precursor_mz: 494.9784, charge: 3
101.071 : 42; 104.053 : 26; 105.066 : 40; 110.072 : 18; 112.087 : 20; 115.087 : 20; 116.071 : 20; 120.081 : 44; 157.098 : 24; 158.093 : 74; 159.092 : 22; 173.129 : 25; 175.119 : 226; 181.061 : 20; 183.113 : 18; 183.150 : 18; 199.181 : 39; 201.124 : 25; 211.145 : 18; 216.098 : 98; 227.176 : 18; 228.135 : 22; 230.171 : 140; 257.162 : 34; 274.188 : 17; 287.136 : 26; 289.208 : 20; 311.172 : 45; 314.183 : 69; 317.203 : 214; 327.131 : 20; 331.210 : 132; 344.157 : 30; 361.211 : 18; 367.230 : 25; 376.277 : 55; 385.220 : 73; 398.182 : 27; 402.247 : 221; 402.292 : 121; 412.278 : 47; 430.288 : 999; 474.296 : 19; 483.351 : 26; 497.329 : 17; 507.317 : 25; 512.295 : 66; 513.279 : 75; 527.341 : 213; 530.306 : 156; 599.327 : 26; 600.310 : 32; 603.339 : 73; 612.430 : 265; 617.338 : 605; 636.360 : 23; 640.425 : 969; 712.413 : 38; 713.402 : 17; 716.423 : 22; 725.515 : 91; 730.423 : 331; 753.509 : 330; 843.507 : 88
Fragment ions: immonium Q = 101.071; immonium R-NH3 = 112.087; int GV = 157.098; y1-NH3 = 158.093; int LS-CO = 173.129; y1 = 175.119; int LS-H2O = 183.113; int LP-CO = 183.150; int LL-CO = 199.181; int LS = 201.124; int LP = 211.145; int SQ = 216.098; int LL = 227.176; int AGV = 228.135; cleaved tag = 230.171; y2-NH3 = 257.162; y2 = 274.188; int SQA = 287.136; a1 = 289.208; y3-NH3 = 314.183; b1 = 317.203; y3 = 331.210; int SQAG = 344.157; y4-NH3 = 385.220; y4 = 402.247; a2 = 402.292; b2-H2O = 412.278; b2 = 430.288; y5-NH3 = 513.279; b3 = 527.341; y5 = 530.306; y6-H2O = 599.327; y6-NH3 = 600.310; a4 = 612.430; y6 = 617.338; b4 = 640.425; y7-H2O = 712.413; y7-NH3 = 713.402; a5 = 725.515; y7 = 730.423; b5 = 753.509; y8 = 843.507
Sequences that fit: {"[+229.1629]-SLPLLLSQAGVR": "99%"}
Modified residues: a TMT 6/10/11-plex tag on the N-terminus; Calculated monoisotopic mass: 1481.9133 Da; Error: +0.1 ppm; Share of listed intensity explained: 90%; Backbone bonds with an ion: 11 of 11; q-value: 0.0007; Precursor neutral mass: 1481.913 Da; Order taken from the database: none

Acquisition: Source organism: Homo sapiens. Sample details: strain: iPSC line with NKX2-1 GFP and SFTPC tdTomato reporters; material: iPSC-derived alveolar epithelial type 2 cells; genotype: doxycycline-inducible KRAS G12D in AAVS1; extract: whole proteome; tmt mix: doxycycline vs vehicle. Protein cleavage by trypsin. Instrument = Q Exactive HF-X. The peak lists were processed by MaxQuant, which moves fragments of known charge to their 1+ m/z.